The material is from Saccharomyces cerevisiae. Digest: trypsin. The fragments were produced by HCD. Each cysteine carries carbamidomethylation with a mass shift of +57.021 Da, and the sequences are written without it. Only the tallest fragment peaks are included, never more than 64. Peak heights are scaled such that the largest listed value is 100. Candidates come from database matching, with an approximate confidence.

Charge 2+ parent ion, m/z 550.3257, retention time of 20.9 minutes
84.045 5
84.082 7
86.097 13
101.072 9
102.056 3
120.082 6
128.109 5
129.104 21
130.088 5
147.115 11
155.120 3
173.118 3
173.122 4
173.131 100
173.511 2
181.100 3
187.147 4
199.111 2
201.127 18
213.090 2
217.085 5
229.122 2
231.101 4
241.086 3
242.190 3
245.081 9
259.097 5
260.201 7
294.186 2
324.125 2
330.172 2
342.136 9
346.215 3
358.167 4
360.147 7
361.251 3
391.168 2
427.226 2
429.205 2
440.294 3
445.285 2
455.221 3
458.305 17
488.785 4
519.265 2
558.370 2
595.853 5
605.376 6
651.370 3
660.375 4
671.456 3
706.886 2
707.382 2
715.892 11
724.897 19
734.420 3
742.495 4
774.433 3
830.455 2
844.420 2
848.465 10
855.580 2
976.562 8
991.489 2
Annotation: 147.115: y1, 346.215: y3, 445.285: y4, 558.370: y5, 671.456: y6, 742.495: y7, 855.580: y8, 245.081: b2, 358.167: b3, 429.205: b4, 129.104: y1-H2O, 130.088: y1-NH3, 217.085: a2, 330.172: a3, 84.045: Imm-E-H2O, 84.082: Imm-K-NH3, 86.097: Imm-L/I, 101.072: Imm-Q, 102.056: Imm-E
Proposed peptides: {"DELALLVAQK": "very strong"}
Formula: C49H86N12O16
Precursor error: +7.6 ppm
Matched intensity: 26%
Bonds covered: 7 of 9
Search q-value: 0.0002
Protein match: Alpha-ketoglutarate-dependent sulfonate dioxygenase (JLP1, Q12358)
Probably mixed in: TVEETIKNEFPTLK, 3+, precursor 550.30. Ions: 201.127: b2, 260.201: y2, 361.251: y3, 458.305: y4, 605.376: y5, 734.420: y6, 848.465: y7, 976.562: y8